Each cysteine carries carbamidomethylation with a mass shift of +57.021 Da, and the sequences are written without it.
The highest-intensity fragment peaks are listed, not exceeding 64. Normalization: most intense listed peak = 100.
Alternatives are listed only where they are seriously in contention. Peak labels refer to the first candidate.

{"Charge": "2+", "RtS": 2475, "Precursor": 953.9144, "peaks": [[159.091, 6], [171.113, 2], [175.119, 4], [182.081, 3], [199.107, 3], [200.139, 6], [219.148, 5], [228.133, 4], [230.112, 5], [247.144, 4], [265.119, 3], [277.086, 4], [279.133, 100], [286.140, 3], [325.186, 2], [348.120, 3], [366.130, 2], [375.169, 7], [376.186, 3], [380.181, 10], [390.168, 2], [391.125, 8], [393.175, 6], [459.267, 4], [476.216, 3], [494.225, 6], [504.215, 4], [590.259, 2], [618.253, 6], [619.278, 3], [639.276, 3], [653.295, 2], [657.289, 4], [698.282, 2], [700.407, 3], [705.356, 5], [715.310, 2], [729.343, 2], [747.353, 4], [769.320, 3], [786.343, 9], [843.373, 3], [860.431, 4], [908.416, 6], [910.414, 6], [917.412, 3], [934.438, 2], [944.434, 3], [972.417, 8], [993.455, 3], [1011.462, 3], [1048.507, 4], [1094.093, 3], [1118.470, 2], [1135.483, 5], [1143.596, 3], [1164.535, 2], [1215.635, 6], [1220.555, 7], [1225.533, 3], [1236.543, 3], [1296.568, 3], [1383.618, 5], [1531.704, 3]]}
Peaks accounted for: 182.081 -> y1, 279.133 -> y2, 380.181 -> y3, 228.133 -> b2, 375.169 -> b3, 504.215 -> b4, 618.253 -> b5, 715.310 -> b6, 786.343 -> b7, 972.417 -> b8, 1135.483 -> b9, 1236.543 -> b10, 653.295 -> y5-H2O, 917.412 -> y7-H2O, 698.282 -> b6-NH3, 769.320 -> b7-NH3, 1118.470 -> b9-NH3, 200.139 -> a2, 476.216 -> a4, 590.259 -> a5, 171.113 -> TP-CO internal, 199.107 -> TP internal, 230.112 -> TQ internal, 265.119 -> YT internal, 277.086 -> M[+15.9949]E internal, 390.168 -> IM[+15.9949]E internal, 391.125 -> M[+15.9949]EN internal, 393.175 -> YTQ internal, 494.225 -> TQYT internal, 159.091 -> immonium W
Best hit: NIM[+15.9949]ENPAWYTQYTPY
ID confidence: 99%
Alternative assignments: n/a
PTMs: oxidation on M3 | Calculated monoisotopic mass: 1905.8244 Da | Mass error: -5.3 ppm | Matched intensity: 65% | Bond coverage: 12 of 14 | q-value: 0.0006 | Peptide ends: one end was not made by the enzyme | Residues the ladder does not order: N1-I2, Q11-Y12

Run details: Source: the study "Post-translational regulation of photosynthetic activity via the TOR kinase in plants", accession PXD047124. Sample species: Nicotiana benthamiana. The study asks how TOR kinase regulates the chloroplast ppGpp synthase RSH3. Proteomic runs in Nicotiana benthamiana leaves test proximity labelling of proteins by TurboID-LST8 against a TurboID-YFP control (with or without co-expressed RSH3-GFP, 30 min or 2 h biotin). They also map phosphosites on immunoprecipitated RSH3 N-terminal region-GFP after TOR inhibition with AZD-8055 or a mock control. Sample details: material: leaf; treatment: biotin labelling; time: 30 min; extract: streptavidin enrichment of biotinylated proteins. Proteins were digested with trypsin. Fragmentation by HCD; spectra measured on Q Exactive.